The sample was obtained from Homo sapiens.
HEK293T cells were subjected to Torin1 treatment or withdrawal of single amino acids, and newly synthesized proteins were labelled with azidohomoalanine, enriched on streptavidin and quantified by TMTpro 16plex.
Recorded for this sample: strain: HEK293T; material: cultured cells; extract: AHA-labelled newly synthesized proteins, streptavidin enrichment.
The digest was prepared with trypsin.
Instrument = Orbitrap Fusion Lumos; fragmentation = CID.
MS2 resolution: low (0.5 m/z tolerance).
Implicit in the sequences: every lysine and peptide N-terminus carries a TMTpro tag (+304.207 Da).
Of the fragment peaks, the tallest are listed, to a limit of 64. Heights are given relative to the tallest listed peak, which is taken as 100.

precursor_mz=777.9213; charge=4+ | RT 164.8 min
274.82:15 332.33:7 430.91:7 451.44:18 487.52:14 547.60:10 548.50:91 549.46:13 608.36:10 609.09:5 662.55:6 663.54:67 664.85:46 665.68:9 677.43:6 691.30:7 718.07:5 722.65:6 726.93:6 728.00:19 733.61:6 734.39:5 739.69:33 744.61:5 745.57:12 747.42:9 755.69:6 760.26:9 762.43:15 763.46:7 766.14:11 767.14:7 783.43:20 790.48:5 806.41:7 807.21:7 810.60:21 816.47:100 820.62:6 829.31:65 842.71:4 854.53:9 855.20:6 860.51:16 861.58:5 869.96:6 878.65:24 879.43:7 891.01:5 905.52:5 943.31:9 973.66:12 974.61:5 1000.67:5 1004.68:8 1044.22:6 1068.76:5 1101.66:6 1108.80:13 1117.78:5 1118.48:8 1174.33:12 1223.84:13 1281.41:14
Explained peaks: 451.44 is y1 +K; 548.50 is y2 +P; 663.54 is y3 +D; 332.33 is y3^2; 762.43 is y4 +V; 677.43 is y9^2; 891.01 is y13^2; 1068.76 is y16^2 +QNL; 747.42 is b4; 860.51 is b5 +L; 973.66 is b6 +I; 487.52 is b6^2; 1101.66 is b7 +Q; 829.31 is b12^2; 878.65 is b13^2 +V; 943.31 is b14^2 +E; 1000.67 is b15^2 +D; 1044.22 is b16^2 +S; 1117.78 is b17^2 +M(ox); 1174.33 is b18^2 +L; 1223.84 is b19^2 +V; 1281.41 is b20^2 +D; 744.61 is y4-18; 745.57 is y4-17; 1108.80 is b17-18^2; 549.46 is y2 13C; 763.46 is y4 13C; 861.58 is b5 13C; 974.61 is b6 13C
Match: ELEALIQNLDNVVEDSM(ox)LVDPK
Assignment confidence: high
Modified residues: oxidation on M17
Chemical formula: C123[13C]14H228N28[15N]4O46S
Intensity explained: 52%
Backbone bonds with an ion: 15 of 21
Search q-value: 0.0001
Species: Homo sapiens